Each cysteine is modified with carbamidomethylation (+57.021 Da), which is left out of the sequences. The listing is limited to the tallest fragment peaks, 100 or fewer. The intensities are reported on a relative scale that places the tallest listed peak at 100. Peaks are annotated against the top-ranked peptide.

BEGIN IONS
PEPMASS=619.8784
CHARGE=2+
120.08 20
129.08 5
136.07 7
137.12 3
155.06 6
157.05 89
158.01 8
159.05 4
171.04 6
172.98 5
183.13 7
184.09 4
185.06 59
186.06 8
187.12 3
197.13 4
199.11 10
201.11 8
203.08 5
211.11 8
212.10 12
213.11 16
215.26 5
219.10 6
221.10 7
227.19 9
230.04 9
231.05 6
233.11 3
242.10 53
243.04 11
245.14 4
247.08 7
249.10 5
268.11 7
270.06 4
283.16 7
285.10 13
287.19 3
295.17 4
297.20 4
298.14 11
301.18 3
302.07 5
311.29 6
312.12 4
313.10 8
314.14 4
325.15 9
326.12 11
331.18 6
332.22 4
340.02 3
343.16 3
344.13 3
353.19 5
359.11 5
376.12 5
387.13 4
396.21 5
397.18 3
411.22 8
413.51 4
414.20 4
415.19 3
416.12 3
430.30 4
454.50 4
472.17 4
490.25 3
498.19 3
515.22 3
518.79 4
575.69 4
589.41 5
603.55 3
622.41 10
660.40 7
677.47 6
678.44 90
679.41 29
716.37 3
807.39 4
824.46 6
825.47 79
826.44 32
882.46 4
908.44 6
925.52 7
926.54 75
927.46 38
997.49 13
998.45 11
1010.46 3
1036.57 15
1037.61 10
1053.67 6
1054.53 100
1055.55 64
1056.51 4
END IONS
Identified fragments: {"1054.53": "y_10", "678.44": "y_6", "157.05": "a_2", "825.47": "y_7", "926.54": "y_8", "1055.55": "y_10 13C", "185.06": "y_1 or b_2", "242.10": "b_3", "927.46": "y_8 13C", "826.44": "y_7 13C", "679.41": "y_6 13C", "120.08": "F immonium", "1036.57": "b_11-H2O or y_10-H2O", "285.10": "a_4", "997.49": "y_9", "298.14": "y_2", "313.10": "b_4", "411.22": "y_3", "396.21": "b_5-H2O", "295.17": "b_4-H2O", "414.20": "b_5"}
Sequence: ALGATFGPLLLR[Label:13C(6)15N(4)]
Confidence: 0.99
Mods: a heavy SILAC label on R12 | Formula: C52[13C]6H97N11[15N]4O14 | Precursor error: +0.0 ppm | Intensity explained: 64% | Backbone bonds with an ion: 7 of 11 | Source protein: Phosphatidylinositol 3-kinase regulatory subunit beta (PIK3R2, O00459) | Location: 245-256 | Organism: Homo sapiens | Order not shown by the fragments: A1-L2, G7-L9, L11-R12

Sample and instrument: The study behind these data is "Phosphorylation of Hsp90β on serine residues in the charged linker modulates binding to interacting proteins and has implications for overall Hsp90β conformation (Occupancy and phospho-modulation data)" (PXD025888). The sample is from Homo sapiens. The experiment used Orbitrap Fusion as its mass spectrometer. Fragment m/z values are accurate only to about 0.5.